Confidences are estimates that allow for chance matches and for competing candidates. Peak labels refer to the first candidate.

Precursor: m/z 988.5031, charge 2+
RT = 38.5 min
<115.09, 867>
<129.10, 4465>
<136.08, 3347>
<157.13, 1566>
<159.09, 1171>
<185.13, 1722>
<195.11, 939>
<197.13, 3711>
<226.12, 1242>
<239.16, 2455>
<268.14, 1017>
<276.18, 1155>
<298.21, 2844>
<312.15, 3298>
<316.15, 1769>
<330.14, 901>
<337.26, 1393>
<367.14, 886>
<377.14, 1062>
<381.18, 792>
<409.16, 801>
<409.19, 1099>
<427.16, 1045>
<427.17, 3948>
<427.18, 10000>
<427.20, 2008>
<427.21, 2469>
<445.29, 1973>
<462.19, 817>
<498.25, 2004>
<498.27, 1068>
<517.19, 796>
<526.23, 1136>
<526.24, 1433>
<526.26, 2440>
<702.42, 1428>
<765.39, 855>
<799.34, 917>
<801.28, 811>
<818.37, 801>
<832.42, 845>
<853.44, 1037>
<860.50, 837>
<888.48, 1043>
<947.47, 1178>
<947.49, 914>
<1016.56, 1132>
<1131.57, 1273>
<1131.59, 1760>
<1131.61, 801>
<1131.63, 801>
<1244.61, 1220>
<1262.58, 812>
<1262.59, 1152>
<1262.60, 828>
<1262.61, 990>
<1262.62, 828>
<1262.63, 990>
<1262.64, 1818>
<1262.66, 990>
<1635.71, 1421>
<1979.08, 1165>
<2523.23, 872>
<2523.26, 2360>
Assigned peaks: b2+ at 185.13; b3+ at 298.21; b4+ at 445.29; b6+ at 702.42; b7+ at 888.48; b8+ at 1016.56; b9+ at 1131.59; b10+ at 1262.62; b10-H2O+ at 1244.61; a2+ at 157.13; a7+ at 860.50; Imm-W at 159.09
Best candidate: AILFKEWQDMPVDDVIG, 99%
Formula: C91H138N20O27S
Calculated mass: 1974.9761 Da
Precursor mass error: +7.9 ppm
Bond coverage: 8 of 16
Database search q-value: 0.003
Protein: Magnesium transporter NIPA2 (NIPA2, Q8N8Q9)

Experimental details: Source species: Homo sapiens. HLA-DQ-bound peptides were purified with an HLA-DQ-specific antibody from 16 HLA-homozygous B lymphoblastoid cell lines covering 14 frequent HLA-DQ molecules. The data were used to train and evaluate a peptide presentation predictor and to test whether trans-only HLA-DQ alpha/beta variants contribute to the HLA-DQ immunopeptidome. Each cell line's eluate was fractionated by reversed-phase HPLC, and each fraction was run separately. The sample: run type: fraction series; strain: IHW09004; material: HLA-homozygous B lymphoblastoid cells; medium: RPMI with 15% fetal bovine serum and sodium pyruvate; extract: HLA-DQ-bound peptides (SPVL3 antibody affinity eluate); fraction: RP-HPLC fraction 26. Undigested sample; no protease applied. These spectra were measured on TripleTOF 5600.